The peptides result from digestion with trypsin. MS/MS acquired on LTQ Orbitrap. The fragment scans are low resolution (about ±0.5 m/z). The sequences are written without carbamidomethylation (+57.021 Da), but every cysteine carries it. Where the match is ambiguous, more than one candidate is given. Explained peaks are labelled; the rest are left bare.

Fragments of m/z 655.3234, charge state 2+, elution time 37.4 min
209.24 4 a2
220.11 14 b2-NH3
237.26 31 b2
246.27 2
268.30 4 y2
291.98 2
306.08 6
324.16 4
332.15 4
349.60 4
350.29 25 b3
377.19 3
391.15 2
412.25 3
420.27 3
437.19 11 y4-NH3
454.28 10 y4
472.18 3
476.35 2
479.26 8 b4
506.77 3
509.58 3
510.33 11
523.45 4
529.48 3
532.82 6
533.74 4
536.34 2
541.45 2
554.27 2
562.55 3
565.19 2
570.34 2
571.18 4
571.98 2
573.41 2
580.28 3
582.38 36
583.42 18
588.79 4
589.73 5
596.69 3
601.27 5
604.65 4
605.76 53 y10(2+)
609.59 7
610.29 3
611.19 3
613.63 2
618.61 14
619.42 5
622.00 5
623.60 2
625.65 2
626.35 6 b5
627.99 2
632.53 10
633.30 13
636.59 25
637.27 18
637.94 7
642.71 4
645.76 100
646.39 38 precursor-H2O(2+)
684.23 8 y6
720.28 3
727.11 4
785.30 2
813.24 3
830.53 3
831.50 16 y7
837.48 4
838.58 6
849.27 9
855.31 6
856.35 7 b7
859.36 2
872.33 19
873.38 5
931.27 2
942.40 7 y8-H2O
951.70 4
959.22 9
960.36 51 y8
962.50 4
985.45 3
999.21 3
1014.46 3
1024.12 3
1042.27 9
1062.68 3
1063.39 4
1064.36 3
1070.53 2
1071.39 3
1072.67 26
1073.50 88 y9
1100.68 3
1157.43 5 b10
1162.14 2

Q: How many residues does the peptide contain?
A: Length: 11 residues.

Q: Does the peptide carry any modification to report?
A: Yes. To report: a heavy SILAC label on K11.

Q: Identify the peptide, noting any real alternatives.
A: VHIEFTEGEDK[+6.0201], probability 0.99